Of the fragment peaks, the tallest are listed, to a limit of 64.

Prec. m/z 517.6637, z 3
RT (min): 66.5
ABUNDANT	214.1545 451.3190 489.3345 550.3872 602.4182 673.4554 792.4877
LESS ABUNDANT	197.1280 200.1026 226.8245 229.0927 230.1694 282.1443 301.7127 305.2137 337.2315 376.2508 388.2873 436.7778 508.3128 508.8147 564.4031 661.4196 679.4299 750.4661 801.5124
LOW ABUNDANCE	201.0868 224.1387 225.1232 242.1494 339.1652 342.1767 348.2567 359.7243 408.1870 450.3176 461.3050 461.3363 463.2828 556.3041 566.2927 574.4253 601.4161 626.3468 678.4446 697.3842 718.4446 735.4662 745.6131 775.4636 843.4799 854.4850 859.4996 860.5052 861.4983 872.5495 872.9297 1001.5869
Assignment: (+304.21)-ALLAQAEVK(+304.21)
Chance of being right: 99%
Modifications: a TMTpro tag on the N-terminus and a TMTpro tag on K9; Theoretical neutral mass: 1549.9689 Da; Error: +0.3 ppm; Matched intensity: 63%; Bonds covered: 8 of 8; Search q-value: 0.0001; Protein match: DNA 3'-5' helicase (Bd3139, Q6MIL6); Taxon: Bdellovibrio bacteriovorus
Peak labels: 451.32: y1, 602.42: b3, 489.33: b2, 673.46: b4, 550.39: y2, 376.25: b1, 679.43: y3, 750.47: y4, 305.21: whole tag, 200.10: int. AQ, 661.42: y3-H2O, 801.51: b5, 201.09: int. AE, 861.50: y5-NH3, 461.34: a2, 574.43: a3, 1001.59: b7, 348.26: a1, 872.55: b6

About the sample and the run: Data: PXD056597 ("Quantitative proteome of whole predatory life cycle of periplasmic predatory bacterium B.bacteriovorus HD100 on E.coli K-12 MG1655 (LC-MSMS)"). In terms of species, the sample is from Bdellovibrio bacteriovorus HD100. Experimental condition: strain: HD100 and K-12 MG1655; material: cell pellet; genotype: wild type; medium: Ca/HEPES buffer. The proteins had been digested by trypsin. Instrument of acquisition: Orbitrap Fusion Lumos.